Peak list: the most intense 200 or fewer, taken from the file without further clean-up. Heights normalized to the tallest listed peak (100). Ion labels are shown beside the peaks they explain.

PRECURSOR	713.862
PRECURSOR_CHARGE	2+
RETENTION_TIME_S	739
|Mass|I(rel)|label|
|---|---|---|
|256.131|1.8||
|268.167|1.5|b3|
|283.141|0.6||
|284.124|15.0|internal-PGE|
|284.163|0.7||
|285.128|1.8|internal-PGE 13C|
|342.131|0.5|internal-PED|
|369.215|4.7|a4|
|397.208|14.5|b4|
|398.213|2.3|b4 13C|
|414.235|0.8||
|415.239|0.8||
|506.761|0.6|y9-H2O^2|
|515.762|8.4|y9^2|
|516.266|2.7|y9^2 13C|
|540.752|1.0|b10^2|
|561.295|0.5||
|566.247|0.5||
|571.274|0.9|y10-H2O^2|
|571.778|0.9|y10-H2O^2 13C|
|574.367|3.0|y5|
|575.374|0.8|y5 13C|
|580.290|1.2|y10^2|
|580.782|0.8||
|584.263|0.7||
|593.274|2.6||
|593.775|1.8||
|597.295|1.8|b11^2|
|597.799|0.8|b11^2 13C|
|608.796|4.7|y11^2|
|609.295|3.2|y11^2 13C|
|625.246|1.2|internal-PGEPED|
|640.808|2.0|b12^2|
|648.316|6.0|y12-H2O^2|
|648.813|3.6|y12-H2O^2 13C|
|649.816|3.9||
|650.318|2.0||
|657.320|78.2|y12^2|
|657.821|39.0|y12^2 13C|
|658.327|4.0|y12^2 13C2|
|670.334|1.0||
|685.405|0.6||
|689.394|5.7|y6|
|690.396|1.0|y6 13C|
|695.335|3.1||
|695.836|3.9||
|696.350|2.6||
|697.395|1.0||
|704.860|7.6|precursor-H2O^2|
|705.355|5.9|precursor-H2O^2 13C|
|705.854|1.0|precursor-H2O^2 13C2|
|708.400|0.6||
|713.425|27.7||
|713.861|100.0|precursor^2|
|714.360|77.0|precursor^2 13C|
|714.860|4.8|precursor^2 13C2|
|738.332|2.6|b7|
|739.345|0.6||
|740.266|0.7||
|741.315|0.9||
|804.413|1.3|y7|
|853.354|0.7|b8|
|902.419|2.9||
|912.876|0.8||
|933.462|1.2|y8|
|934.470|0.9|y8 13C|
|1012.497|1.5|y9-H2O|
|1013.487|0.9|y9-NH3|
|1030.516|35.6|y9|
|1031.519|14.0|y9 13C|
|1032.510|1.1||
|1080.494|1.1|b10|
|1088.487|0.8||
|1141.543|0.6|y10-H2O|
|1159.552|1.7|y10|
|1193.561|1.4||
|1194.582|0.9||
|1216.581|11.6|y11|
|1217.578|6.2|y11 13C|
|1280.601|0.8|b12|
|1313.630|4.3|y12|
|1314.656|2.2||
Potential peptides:
#1 IPGEPEDDRALSK: very strong
Theoretical neutral mass: 1425.7100 Da
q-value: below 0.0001
Residues the ladder does not order: R9-A10

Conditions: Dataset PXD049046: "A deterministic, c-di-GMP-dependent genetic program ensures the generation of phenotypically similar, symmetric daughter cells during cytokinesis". This sample is of Myxococcus xanthus origin. Sample details: material: cells; treatment: biotin 100 µM and cephalexin 35 µg/ml; time: 4 h; medium: 1% CTT liquid medium; extract: streptavidin enrichment of biotinylated proteins, on-bead tryptic digest. The digestion used trypsin. The peptide ions were fragmented by HCD; the mass spectrometer was Orbitrap Exploris 480.